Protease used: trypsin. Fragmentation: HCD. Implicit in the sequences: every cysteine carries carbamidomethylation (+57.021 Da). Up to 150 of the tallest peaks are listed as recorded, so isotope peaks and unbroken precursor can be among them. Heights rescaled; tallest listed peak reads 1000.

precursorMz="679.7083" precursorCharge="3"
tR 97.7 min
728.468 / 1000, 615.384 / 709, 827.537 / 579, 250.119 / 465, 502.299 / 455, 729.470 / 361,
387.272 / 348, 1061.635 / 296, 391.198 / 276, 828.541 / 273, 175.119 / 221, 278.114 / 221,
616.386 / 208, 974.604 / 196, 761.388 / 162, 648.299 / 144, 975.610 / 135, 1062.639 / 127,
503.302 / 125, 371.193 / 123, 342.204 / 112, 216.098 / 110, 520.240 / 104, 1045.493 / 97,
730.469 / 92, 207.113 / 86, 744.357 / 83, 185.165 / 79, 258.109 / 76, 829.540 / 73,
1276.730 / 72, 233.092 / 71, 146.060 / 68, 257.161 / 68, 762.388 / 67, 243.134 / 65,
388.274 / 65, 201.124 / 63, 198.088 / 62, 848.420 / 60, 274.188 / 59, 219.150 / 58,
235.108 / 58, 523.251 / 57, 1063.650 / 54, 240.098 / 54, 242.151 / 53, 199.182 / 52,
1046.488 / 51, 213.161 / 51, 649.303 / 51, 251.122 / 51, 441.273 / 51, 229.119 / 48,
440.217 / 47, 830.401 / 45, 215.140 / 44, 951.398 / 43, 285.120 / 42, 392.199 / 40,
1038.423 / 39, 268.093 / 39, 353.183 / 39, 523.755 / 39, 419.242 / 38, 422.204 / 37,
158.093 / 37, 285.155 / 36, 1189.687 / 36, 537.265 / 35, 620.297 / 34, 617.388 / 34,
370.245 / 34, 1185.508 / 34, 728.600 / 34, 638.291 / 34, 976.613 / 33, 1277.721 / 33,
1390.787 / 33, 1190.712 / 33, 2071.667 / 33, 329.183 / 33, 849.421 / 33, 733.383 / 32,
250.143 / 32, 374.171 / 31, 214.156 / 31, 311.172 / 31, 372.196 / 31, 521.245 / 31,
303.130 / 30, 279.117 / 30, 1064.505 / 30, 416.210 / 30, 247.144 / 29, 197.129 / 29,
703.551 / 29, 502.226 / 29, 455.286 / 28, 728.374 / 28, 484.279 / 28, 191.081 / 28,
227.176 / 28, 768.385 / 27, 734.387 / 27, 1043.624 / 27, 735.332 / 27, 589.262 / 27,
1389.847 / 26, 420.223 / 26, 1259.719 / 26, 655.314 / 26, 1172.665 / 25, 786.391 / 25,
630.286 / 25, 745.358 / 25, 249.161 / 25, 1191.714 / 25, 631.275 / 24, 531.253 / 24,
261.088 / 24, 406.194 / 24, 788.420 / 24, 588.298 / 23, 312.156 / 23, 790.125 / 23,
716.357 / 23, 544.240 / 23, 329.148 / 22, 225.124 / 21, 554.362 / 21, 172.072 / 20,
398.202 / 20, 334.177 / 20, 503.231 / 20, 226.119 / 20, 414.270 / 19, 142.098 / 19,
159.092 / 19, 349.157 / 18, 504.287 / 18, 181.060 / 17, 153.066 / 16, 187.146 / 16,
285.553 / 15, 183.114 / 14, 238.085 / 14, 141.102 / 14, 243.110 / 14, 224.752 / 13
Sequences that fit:
  NYLEQLSQSFVLLDIVR, firm, 99%
Modified residues: none; Elemental formula: C93H149N23O28; Calculated monoisotopic mass: 2036.0942 Da; Share of listed intensity explained: 84%; Cleavages seen: 15 of 16; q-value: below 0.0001; Order not fixed by the main ion series: N1-Y2
Explained peaks: 175.119 y1, 274.188 y2, 387.272 y3, 502.299 y4, 615.384 y5, 728.468 y6, 827.537 y7, 414.270 y7++, 974.604 y8, 1061.635 y9, 1189.687 y10, 1276.730 y11, 278.114 b2, 391.198 b3, 520.240 b4, 648.299 b5, 761.388 b6, 848.420 b7, 158.093 y1-NH3, 257.161 y2-NH3, 370.245 y3-NH3, 1043.624 y9-H2O, 1172.665 y10-NH3, 261.088 b2-NH3, 374.171 b3-NH3, 502.226 b4-H2O, 630.286 b5-H2O, 631.275 b5-NH3, 744.357 b6-NH3, 830.401 b7-H2O, 1045.493 b9-H2O, 250.119 a2, 183.114 int LS-H2O, 185.165 int VL-CO, 198.088 int SQ-H2O, 199.182 int LL-CO, 201.124 int LS, 207.113 int SF-CO, 213.161 int VL, 214.156 int QL-CO, 215.140 int LE-CO, 216.098 int SQ, 219.150 int FV-CO, 225.124 int LE-H2O, 227.176 int LL, 229.119 int LD, 235.108 int SF, 240.098 int EQ-H2O, 242.151 int QL, 243.134 int LE, 247.144 int FV, 258.109 int EQ, 285.120 int SQS-H2O, 303.130 int SQS, 311.172 int QLS-H2O, 329.183 int QLS, 334.177 int SFV, 342.204 int LLD, 353.183 int LEQ-H2O, 371.193 int LEQ, 441.273 int VLLD, 455.286 int LLDI, 484.279 int LEQL, 251.122 a2 iso1, 279.117 b2 iso1, 372.196 int LEQ iso1, 388.274 y3 iso1, 392.199 b3 iso1, 503.231 b4-H2O iso1, 503.302 y4 iso1, 521.245 b4 iso1, 616.386 y5 iso1, 617.388 y5 iso2, 649.303 b5 iso1, 729.470 y6 iso1, 730.469 y6 iso2, 745.358 b6-NH3 iso1, 762.388 b6 iso1, 828.541 y7 iso1, 829.540 y7 iso2, 849.421 b7 iso1, 975.610 y8 iso1, 976.613 y8 iso2, 1046.488 b9-H2O iso1, 1062.639 y9 iso1, 1063.650 y9 iso2